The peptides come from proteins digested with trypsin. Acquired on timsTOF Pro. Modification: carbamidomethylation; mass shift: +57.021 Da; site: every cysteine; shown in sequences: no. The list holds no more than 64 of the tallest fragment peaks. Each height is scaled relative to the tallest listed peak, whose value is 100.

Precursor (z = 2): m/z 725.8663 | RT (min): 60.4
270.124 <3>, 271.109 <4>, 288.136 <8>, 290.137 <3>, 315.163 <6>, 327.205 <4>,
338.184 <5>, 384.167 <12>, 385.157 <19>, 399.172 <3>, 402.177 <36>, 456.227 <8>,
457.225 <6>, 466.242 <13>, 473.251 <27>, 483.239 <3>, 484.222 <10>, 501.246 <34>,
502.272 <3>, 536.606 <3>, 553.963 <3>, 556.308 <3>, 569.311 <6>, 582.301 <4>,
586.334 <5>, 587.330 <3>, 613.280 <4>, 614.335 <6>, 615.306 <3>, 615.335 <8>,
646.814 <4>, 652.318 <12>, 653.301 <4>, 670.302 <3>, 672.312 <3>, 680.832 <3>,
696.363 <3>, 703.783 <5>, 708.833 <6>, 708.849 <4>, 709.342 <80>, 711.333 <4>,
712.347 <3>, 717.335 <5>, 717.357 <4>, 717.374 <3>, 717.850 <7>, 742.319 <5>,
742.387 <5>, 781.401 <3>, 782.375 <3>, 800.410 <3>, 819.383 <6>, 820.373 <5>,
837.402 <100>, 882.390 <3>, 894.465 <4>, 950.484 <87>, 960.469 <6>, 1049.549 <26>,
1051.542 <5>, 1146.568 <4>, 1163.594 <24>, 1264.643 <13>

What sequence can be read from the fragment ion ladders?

Charge 2+ and m/z 725.8663 put the neutral mass of the precursor at 1449.718 Da.

From a start of water plus a proton (19.018), the y ions read from the C-terminal end:
y2 338.184: +319.166 = a gap (could be R + Y, in either order)
y3 466.242: +128.058 = Q
y4 652.318: +186.076 = W
y5 709.342: +57.024 = G
y6 837.402: +128.060 = Q
y7 950.484: +113.082 = L/I
y8 1049.549: +99.065 = V
y9 1163.594: +114.045 = N
y10 1264.643: +101.049 = T
Mass difference, last y ion to MH+: 186.08 = W

Take a proton (1.007) as the start and read the b series from the N-terminus:
b2 288.136: +287.129 = a gap (could be M + R, or T + W, in either order)
b3 402.177: +114.041 = N
b4 501.246: +99.069 = V
b5 614.335: +113.089 = L/I
b6 742.387: +128.052 = Q

Together the steps give WTNVLQGWQ[gap 319.166], with each open stretch written as its mass. L is written for L/I.

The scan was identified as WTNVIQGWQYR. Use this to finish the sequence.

319.166 Da is YR, whose residues add up to 319.164.
The peptide's calculated mass is 1449.715 Da.

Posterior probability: 0.99
Fragment matches: 338.184 y2, 466.242 y3, 652.318 y4, 709.342 y5, 837.402 y6, 950.484 y7, 1049.549 y8, 1163.594 y9, 582.301 y9++, 1264.643 y10, 288.136 b2, 402.177 b3, 501.246 b4, 614.335 b5, 742.387 b6, 820.373 y6-NH3, 1146.568 y9-NH3, 270.124 b2-H2O, 384.167 b3-H2O, 483.239 b4-H2O, 484.222 b4-NH3, 781.401 b7-H2O, 782.375 b7-NH3, 473.251 a4, 586.334 a5, 717.357 precursor-NH3++, 327.205 NVI internal